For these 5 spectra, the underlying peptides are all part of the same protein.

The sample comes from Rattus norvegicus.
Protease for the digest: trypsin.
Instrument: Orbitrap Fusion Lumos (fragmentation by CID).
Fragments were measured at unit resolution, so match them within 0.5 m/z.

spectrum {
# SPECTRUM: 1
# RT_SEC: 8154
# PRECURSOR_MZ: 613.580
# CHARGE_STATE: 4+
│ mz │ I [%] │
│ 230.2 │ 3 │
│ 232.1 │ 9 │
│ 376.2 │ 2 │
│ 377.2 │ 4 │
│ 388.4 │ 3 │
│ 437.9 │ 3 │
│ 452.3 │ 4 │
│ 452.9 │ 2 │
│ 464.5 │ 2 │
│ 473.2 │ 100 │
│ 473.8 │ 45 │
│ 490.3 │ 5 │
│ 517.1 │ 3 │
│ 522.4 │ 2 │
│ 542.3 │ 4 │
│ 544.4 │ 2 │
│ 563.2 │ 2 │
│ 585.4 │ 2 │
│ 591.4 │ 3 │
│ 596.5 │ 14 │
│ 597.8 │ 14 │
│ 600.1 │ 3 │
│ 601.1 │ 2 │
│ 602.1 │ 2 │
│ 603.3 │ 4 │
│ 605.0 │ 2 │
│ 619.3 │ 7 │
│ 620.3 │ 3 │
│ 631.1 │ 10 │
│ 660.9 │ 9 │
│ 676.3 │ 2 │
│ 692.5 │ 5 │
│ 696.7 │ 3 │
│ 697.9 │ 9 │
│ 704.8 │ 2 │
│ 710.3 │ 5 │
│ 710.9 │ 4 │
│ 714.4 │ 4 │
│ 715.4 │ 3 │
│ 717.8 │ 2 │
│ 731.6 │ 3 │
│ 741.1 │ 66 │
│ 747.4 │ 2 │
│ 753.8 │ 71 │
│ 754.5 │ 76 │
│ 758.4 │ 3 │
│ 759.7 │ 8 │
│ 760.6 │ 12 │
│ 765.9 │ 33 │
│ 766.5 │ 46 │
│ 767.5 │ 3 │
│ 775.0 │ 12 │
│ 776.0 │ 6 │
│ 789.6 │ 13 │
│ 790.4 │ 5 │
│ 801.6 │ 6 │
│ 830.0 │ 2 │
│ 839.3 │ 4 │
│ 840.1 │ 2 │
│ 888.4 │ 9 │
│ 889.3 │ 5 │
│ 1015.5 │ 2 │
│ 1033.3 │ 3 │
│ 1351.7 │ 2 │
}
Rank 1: (+229.16)-FIEGAREVEMDAVGK(+229.16)EGR [very strong, 99%]
Peaks accounted for:
mz,ion
232.1,y2
377.2,b1
388.4,y5(2+)
437.9,y6(2+)
452.3,b6(2+)
473.2,y7(2+)
490.3,b2
591.4,a3
596.5,y9(2+)
619.3,b3
620.3,b3+i
631.1,b9(2+)
660.9,y10(2+)
676.3,b4
697.9,b15(3+)
710.3,y11(2+)
741.1,b16(3+)
747.4,b5
753.8,b11(2+)
758.4,y5-NH3
759.7,b17(3+)
765.9,y12-H2O(2+)
775.0,y12(2+)
789.6,b12(2+)
888.4,y14(2+)
1015.5,b7-NH3

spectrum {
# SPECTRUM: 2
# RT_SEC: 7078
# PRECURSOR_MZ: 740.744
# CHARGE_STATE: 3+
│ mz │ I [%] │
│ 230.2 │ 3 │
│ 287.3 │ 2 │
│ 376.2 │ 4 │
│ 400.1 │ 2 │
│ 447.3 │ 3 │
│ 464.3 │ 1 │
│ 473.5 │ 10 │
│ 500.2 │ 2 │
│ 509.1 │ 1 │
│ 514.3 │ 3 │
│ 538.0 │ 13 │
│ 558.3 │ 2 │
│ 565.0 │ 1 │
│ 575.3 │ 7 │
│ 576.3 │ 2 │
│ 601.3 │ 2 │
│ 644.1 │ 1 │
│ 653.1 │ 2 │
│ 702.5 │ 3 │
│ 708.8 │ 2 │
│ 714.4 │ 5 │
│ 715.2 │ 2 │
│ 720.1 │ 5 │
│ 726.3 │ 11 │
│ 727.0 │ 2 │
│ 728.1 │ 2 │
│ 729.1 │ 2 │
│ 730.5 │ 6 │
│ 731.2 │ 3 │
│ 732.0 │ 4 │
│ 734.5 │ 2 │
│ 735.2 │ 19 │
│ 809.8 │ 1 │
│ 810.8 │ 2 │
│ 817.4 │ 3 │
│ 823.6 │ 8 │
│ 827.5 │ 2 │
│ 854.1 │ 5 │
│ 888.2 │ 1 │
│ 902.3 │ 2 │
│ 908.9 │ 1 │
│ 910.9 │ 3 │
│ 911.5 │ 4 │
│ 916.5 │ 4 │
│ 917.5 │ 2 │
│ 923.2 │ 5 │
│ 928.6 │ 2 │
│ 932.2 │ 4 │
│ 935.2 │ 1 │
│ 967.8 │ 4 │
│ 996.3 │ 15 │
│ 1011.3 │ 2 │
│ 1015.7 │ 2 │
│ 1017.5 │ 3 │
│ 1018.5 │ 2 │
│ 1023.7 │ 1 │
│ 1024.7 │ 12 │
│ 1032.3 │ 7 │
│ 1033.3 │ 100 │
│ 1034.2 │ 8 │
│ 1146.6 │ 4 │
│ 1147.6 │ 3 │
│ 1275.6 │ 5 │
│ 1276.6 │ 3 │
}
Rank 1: (+229.16)-GLNSESVTEETLRQAK(+229.16) [very strong, 99%]
Peaks accounted for:
mz,ion
376.2,y1
447.3,y2
473.5,y6(2+)
514.3,b3
538.0,y7(2+)
575.3,y3
576.3,y3+i
601.3,b4
653.1,y9(2+)
702.5,y10(2+)
714.4,y4-NH3
730.5,b5
735.2,precursor-H2O(3+)
817.4,b6
823.6,b13(2+)
854.1,y13(2+)
916.5,b7
917.5,b7+i
928.6,y6-NH3
967.8,y15(2+)
1017.5,b8
1018.5,b8+i
1146.6,b9
1147.6,b9+i
1275.6,b10
1276.6,b10+i

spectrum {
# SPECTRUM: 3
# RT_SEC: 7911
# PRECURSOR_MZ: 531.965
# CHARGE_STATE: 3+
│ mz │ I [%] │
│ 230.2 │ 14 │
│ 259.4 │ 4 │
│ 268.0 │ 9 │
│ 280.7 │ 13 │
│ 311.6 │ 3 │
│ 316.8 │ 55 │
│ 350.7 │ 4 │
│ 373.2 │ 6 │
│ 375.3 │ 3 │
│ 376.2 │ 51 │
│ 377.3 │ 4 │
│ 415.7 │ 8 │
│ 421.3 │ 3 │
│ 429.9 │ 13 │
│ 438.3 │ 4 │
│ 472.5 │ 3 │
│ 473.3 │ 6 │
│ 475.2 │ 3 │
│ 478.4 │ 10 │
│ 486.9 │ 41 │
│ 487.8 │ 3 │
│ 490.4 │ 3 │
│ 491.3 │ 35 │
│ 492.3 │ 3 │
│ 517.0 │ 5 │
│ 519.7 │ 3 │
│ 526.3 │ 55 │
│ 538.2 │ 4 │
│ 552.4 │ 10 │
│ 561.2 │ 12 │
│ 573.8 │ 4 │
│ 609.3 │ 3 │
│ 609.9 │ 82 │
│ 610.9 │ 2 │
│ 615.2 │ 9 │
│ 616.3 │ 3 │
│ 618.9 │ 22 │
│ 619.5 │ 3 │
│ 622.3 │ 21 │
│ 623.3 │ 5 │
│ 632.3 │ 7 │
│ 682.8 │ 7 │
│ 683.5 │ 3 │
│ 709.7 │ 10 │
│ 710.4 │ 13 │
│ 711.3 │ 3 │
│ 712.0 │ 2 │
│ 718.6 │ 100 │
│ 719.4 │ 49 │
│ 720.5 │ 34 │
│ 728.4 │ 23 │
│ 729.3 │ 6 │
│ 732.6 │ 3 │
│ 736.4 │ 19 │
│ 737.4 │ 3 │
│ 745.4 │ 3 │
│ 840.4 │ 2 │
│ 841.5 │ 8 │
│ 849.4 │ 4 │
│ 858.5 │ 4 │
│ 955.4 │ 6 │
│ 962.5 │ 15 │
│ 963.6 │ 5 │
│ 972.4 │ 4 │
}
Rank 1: (+229.16)-MRDILNMDK(+229.16) [very strong, 99%]
Peaks accounted for:
mz,ion
311.6,y3(2+)
316.8,b3(2+)
373.2,b4(2+)
376.2,y1
377.3,y1+i
429.9,b5(2+)
486.9,b6(2+)
491.3,y2
492.3,y2+i
526.3,precursor-H2O(3+)
552.4,b7(2+)
609.9,b8(2+)
615.2,b3-NH3
616.3,b3-NH3+i
622.3,y3
623.3,y3+i
632.3,b3
728.4,b4-NH3
729.3,b4-NH3+i
736.4,y4
737.4,y4+i
745.4,b4
840.4,b5-H2O
841.5,b5-NH3
849.4,y5
858.5,b5
955.4,b6-NH3
962.5,y6
963.6,y6+i
972.4,b6

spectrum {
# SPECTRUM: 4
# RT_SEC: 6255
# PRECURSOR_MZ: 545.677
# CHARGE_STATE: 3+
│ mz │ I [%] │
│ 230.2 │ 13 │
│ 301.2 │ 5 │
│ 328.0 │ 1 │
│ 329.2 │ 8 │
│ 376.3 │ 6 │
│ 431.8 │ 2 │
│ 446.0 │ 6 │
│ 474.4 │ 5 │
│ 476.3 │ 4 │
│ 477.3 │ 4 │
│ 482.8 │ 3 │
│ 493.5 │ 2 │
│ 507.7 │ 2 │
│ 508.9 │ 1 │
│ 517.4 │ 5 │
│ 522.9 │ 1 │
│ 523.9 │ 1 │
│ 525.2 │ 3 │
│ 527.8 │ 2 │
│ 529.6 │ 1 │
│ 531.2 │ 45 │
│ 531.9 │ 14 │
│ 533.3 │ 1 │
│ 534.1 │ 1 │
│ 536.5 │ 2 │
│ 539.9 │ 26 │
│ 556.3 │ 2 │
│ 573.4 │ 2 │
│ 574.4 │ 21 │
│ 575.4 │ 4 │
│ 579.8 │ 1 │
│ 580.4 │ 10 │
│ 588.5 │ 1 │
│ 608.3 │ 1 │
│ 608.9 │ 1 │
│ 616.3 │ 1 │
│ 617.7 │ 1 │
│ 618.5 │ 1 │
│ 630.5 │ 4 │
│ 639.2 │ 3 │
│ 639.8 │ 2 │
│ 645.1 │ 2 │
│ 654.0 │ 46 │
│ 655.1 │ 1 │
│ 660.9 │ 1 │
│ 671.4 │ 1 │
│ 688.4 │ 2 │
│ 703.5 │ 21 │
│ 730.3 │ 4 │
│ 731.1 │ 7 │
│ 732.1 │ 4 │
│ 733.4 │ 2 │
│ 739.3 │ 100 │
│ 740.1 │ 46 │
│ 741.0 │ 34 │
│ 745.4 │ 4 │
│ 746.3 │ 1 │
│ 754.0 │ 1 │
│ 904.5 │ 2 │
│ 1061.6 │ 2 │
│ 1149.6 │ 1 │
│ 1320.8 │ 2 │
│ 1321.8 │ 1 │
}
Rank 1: (+229.16)-VFGK(+229.16)GNPTK(+229.16) [very strong, 99%]
Peaks accounted for:
mz,ion
301.2,a1
329.2,b1
376.3,y1
446.0,b4(2+)
474.4,b5(2+)
476.3,b2
531.2,b6(2+)
539.9,precursor-H2O(3+)
556.3,y3-H2O
574.4,y3
575.4,y3+i
630.5,b8(2+)
654.0,y8(2+)
745.4,y5
746.3,y5+i
1061.6,b6

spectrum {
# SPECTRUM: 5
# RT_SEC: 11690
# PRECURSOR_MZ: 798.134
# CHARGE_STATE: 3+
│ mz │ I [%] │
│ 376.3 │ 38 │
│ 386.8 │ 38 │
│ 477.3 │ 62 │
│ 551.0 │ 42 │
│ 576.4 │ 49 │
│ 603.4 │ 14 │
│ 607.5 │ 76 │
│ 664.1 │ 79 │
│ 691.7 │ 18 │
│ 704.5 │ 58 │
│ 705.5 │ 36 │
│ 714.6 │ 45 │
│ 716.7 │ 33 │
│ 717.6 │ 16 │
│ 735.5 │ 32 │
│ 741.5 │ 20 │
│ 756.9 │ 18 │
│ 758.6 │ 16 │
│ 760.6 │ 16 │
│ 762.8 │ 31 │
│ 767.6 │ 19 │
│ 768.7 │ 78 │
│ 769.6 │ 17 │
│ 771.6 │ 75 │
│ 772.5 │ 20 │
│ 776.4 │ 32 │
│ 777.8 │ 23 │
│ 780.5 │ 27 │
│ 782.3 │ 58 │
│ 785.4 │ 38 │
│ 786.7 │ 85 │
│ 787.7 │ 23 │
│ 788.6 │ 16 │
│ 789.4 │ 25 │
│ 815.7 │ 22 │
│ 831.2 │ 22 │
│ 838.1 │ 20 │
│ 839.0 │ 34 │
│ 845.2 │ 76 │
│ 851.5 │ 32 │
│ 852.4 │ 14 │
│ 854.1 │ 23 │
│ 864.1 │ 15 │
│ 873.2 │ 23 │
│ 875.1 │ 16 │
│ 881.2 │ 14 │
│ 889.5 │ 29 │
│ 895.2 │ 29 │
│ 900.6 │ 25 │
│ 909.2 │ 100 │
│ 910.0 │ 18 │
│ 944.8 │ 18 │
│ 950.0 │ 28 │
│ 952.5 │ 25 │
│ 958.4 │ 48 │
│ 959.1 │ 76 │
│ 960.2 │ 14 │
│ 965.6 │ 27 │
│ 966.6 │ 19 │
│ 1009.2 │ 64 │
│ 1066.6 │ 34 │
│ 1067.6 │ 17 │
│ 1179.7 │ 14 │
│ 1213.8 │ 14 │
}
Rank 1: (+229.16)-RTAVDSGIALLTNFQVTK(+229.16) [very strong, 99%]
Peaks accounted for:
mz,ion
376.3,y1
386.8,b5(2+)
477.3,y2
551.0,b9(2+)
576.4,y3
607.5,b10(2+)
664.1,b11(2+)
704.5,y4
714.6,b12(2+)
758.6,y12-H2O(2+)
767.6,y12(2+)
771.6,b13(2+)
845.2,b14(2+)
851.5,y5
852.4,y5+i
909.2,b15(2+)
958.4,b16(2+)
965.6,y6
966.6,y6+i
1009.2,b17(2+)
1066.6,y7
1067.6,y7+i
1179.7,y8
1213.8,b10

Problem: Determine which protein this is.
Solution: Carbamoyl-phosphate synthase [ammonia], mitochondrial (Cps1, P07756).

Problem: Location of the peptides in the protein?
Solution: VFGKGNPTK (211-219), MRDILNMDK (881-889), GLNSESVTEETLRQAK (893-908), FIEGAREVEMDAVGKEGR (1169-1186), RTAVDSGIALLTNFQVTK (1454-1471).

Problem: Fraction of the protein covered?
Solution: The covered part amounts to 70 of 1500 residues (5%).